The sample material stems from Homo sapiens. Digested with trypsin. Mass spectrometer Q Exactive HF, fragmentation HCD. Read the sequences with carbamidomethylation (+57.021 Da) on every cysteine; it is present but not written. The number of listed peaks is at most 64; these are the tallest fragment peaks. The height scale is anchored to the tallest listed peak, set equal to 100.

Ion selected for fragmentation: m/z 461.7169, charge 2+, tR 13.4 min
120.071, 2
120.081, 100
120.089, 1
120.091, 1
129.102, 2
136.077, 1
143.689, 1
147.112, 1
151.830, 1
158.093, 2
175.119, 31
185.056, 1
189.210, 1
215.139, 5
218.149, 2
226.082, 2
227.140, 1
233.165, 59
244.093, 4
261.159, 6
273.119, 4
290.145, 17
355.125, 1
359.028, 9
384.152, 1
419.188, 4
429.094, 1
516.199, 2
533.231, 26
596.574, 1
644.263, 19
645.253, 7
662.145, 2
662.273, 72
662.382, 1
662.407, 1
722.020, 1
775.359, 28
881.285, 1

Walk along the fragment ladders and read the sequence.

The precursor's neutral mass is 921.419 Da, given m/z 461.7169 and charge 2+.

y series, C-terminal end first, starting from the mass of water plus a proton (19.018):
y1 175.119: +156.101 = R
y2 290.145: +115.026 = D
y3 419.188: +129.043 = E
y4 533.231: +114.043 = N
y5 662.273: +129.042 = E
y6 775.359: +113.086 = L/I
Last y ion to whole peptide (MH+): 147.07 = F

The matching peptide is FLENEDR; 921.419 Da is its calculated mass. The steps do not tell L from I, so the letters chosen there are not shown by the ladders.

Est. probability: 0.99
Annotation: y1 (175.119); y2 (290.145); y3 (419.188); y4 (533.231); y5 (662.273); y6 (775.359); b2 (261.159); y1-NH3 (158.093); y2-NH3 (273.119); y4-NH3 (516.199); y5-H2O (644.263); y5-NH3 (645.253); a2 (233.165); int EN-H2O (226.082); int EN (244.093); imm. F (120.081)